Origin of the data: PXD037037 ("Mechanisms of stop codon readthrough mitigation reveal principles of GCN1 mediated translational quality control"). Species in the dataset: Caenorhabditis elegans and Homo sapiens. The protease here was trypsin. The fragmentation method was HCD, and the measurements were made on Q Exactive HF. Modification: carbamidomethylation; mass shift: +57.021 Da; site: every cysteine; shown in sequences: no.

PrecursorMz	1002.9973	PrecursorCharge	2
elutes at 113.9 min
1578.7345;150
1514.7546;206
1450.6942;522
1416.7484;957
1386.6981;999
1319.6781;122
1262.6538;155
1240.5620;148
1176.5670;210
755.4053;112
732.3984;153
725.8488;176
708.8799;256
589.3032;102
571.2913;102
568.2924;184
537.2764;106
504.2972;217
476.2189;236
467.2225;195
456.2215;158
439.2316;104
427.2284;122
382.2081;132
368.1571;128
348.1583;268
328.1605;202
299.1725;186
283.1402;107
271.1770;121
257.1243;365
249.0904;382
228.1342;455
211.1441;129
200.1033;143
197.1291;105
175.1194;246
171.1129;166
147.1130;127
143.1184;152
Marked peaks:
175.12,y1
568.29,y4
1240.56,y10
1450.69,y12
725.85,y12(2+)
1578.73,y14
171.11,b2
228.13,b3
299.17,b4
427.23,b5
732.40,y6-CH4SO
1176.57,y10-CH4SO
1386.70,y12-CH4SO
1514.75,y14-CH4SO
467.22,b6-NH3
537.28,b7-H2O
143.12,a2
271.18,a4
257.12,internal-GAQ
328.16,internal-AQGA
What it could be: {"AVGAQGAPLSQNDIDFVM[Oxidation]R": 0.90}
Molecular formula: C85H137N25O29S | Calculated monoisotopic mass: 2003.9735 Da | Mass error: +3.3 ppm | Explained intensity: 56% | Bonds covered: 8 of 18 | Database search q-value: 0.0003 | From protein: ShKT domain-containing protein (tyr-4, O01497) | Position in protein: 234-252 | Taxon: Caenorhabditis elegans | Measured neutral mass: 2003.980 Da